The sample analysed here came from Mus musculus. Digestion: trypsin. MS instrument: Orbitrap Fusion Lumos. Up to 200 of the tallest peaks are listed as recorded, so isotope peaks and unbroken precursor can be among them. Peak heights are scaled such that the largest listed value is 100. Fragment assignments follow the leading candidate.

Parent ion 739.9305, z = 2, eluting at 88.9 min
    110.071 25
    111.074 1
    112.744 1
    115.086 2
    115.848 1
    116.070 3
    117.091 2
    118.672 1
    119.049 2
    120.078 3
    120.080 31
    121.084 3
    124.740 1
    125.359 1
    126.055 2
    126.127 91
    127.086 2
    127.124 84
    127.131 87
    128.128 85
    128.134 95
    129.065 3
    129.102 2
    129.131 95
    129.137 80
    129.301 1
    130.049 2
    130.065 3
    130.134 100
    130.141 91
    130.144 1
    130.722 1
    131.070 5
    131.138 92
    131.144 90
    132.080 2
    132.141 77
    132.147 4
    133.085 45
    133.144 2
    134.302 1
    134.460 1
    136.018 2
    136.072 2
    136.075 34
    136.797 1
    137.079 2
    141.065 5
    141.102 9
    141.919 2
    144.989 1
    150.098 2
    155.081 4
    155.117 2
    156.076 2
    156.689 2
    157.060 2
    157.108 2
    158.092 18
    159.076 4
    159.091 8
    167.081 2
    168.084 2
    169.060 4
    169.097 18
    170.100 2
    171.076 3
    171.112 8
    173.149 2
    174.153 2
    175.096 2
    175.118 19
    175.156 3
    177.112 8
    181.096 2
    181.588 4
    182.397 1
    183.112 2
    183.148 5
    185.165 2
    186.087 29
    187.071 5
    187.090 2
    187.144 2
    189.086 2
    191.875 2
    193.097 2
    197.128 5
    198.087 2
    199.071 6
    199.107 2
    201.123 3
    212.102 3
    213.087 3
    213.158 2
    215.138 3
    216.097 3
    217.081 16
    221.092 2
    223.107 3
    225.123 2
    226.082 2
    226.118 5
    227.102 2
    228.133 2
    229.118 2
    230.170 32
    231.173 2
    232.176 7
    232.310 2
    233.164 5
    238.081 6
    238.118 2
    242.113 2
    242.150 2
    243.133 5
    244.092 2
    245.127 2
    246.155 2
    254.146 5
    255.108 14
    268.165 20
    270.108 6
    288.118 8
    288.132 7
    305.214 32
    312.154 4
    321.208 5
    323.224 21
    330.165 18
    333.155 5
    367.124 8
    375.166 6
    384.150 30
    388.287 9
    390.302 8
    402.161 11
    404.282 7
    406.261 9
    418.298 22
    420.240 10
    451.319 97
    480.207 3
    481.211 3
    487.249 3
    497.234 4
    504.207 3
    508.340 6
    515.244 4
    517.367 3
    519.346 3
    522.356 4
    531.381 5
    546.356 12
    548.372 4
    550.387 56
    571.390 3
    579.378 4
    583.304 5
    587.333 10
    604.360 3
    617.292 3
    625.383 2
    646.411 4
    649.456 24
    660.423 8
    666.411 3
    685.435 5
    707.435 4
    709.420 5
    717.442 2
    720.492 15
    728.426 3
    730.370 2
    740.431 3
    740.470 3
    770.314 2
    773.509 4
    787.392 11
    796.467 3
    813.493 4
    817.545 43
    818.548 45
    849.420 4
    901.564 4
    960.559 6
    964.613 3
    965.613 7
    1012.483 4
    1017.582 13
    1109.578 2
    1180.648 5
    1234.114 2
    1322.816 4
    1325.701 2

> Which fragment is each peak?
451.319: y1, 550.387: y2, 649.456: y3, 720.492: y4, 817.545: y5, 964.613: y6, 186.087: b2, 402.161: b4, 515.244: b5, 169.060: b2-NH3, 255.108: b3-H2O, 384.150: b4-H2O, 497.234: b5-H2O, 158.092: a2, 487.249: a5, 268.165: int PAV, 270.108: int ASE-H2O, 288.118: int ASE, 312.154: int SEL-H2O, 330.165: int SEL, 120.080: imm F, 305.214: tag ion, 126.127: reporter, 127.124: reporter, 127.131: reporter, 128.128: reporter, 128.134: reporter, 129.131: reporter, 129.137: reporter, 130.134: reporter, 130.141: reporter, 130.144: reporter, 131.138: reporter, 131.144: reporter, 132.141: reporter, 132.147: reporter, 133.144: reporter, 121.084: imm F+i, 187.090: b2+i, 818.548: y5+i

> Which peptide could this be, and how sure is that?
NASELFPAVVK[TMTpro] (prob. 0.99)

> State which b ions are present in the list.
b2, b4 and b5.

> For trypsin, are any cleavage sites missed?
Zero missed sites.

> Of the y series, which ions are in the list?
y1, y2, y3, y4, y5 and y6.